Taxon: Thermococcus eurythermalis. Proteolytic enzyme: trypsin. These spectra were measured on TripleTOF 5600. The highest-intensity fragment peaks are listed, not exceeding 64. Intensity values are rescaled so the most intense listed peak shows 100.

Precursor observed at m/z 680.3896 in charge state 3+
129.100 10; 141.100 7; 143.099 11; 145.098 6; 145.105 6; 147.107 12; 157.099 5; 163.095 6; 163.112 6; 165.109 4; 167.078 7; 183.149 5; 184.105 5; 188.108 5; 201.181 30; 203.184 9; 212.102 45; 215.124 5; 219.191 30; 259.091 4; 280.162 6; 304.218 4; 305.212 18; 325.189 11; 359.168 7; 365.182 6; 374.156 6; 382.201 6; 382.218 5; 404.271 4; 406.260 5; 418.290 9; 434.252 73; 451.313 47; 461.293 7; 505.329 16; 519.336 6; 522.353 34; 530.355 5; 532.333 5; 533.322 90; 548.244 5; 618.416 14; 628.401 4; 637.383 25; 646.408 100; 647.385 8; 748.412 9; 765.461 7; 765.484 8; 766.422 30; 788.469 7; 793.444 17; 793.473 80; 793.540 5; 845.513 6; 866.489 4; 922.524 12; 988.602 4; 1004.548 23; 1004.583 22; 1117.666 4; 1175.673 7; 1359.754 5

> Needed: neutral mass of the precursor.
The value is 2038.147 Da, the product of (m/z − 1.00728) and 3.

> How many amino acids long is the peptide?
Number of residues: 13.

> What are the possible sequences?
[iTRAQ8plex]-EVIFPNLGVEDAK[iTRAQ8plex] (99%)

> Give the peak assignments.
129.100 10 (unassigned); 141.100 7 (unassigned); 143.099 11 (unassigned); 145.098 6 (unassigned); 145.105 6 (unassigned); 147.107 12 (unassigned); 157.099 5 (unassigned); 163.095 6 (unassigned); 163.112 6 (unassigned); 165.109 4 (unassigned); 167.078 7 (unassigned); 183.149 5 (unassigned); 184.105 5 (unassigned); 188.108 5 (unassigned); 201.181 30 (unassigned); 203.184 9 (unassigned); 212.102 45 (internal-PN); 215.124 5 (unassigned); 219.191 30 (unassigned); 259.091 4 (unassigned); 280.162 6 (unassigned); 304.218 4 (unassigned); 305.212 18 (whole tag); 325.189 11 (internal-PNL); 359.168 7 (internal-FPN); 365.182 6 (unassigned); 374.156 6 (unassigned); 382.201 6 (unassigned); 382.218 5 (unassigned); 404.271 4 (unassigned); 406.260 5 (a1); 418.290 9 (unassigned); 434.252 73 (b1); 451.313 47 (y1); 461.293 7 (unassigned); 505.329 16 (a2); 519.336 6 (unassigned); 522.353 34 (y2); 530.355 5 (unassigned); 532.333 5 (unassigned); 533.322 90 (b2); 548.244 5 (unassigned); 618.416 14 (a3); 628.401 4 (b3-H2O); 637.383 25 (y3); 646.408 100 (b3); 647.385 8 (unassigned); 748.412 9 (y4-H2O); 765.461 7 (unassigned); 765.484 8 (a4); 766.422 30 (y4); 788.469 7 (unassigned); 793.444 17 (unassigned); 793.473 80 (b4); 793.540 5 (unassigned); 845.513 6 (unassigned); 866.489 4 (unassigned); 922.524 12 (y6); 988.602 4 (unassigned); 1004.548 23 (unassigned); 1004.583 22 (b6); 1117.666 4 (b7); 1175.673 7 (unassigned); 1359.754 5 (unassigned)

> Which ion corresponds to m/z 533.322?
m/z 533.322 represents b2, namely the first 2 residues (EV), charge 1+.

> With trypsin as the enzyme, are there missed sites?
Missed cleavages: none.

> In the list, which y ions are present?
y1, y2, y3, y4 and y6.